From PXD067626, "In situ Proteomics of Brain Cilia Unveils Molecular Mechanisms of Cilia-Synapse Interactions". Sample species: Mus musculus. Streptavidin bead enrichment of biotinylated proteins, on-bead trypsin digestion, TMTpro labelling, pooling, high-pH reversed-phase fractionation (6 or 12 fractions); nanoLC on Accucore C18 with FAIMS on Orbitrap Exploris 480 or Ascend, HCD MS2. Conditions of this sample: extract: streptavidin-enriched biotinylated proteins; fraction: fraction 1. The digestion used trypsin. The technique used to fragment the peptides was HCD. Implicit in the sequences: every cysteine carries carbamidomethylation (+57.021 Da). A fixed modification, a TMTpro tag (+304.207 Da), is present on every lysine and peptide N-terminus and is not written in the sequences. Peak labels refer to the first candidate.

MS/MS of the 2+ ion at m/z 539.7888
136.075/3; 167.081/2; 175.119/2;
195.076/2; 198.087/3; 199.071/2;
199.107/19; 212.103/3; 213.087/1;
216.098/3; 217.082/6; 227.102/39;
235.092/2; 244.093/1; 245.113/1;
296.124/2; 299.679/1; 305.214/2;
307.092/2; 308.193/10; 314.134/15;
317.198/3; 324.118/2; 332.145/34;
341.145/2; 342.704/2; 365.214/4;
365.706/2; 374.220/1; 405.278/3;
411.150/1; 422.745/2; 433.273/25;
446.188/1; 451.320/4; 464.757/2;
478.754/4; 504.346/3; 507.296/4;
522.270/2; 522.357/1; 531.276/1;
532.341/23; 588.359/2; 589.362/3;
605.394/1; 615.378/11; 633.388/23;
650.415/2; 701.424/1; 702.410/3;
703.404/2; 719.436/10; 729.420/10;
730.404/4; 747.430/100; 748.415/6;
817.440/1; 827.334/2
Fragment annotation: 747.430 b4 | 227.102 int. PE | 332.145 y3 | 433.273 b1 | 633.388 b3 | 532.341 b2 | 199.107 int. PE-CO | 314.134 y3-H2O | 615.378 b3-H2O | 719.436 a4 | 729.420 b4-H2O | 217.082 y2-H2O | 730.404 b4-NH3 | 504.346 a2 | 198.087 int. TN-H2O | 212.103 int. NP | 405.278 a1 | 216.098 int. TN | 235.092 y2 | 305.214 whole tag | 341.145 int. NPE | 446.188 y4 | 605.394 a3 | 531.276 precursor-NH3^2
Leading candidate: QVTNPES
Match probability: 98%
Not ruled out: nothing close
PTMs: only the fixed ones | Formula: C39[13C]7H76N10[15N]2O17 | Calculated monoisotopic mass: 1077.5627 Da | Backbone bonds with an ion: 5 of 6 | Protein match: Tyrosine--tRNA ligase, mitochondrial (Yars2, Q8BYL4) | Position in protein: 435-441 | Species: Mus musculus | Observed mass: 1077.563 Da | Order not fixed by the main ion series: E6-S7